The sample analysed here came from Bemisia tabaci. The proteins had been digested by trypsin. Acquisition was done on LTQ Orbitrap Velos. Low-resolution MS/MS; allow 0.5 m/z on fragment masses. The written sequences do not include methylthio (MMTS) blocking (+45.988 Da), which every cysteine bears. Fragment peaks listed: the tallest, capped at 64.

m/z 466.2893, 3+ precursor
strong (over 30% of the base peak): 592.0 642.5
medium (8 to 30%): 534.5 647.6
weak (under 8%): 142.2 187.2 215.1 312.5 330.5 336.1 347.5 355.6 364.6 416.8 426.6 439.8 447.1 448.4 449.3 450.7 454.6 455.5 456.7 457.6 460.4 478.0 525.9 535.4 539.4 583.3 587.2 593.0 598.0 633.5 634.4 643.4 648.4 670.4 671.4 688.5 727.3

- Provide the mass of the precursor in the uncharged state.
  Computed: 1395.846 Da. Method: (m/z − 1.00728) × 3.

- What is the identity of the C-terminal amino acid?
  It is lysine (K).

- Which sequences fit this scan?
  ITDLRQPLLISK (confidence 0.99)

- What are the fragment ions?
  187.2 [a2], 215.1 [b2], 534.5 [y9²⁺], 592.0 [y10²⁺], 633.5 [y11-H2O²⁺], 642.5 [y11²⁺], 670.4 [y6], 671.4 [y6 iso1]

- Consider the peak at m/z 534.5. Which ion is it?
  m/z 534.5 represents y9²⁺, namely the last 9 residues (LRQPLLISK), charge 2+.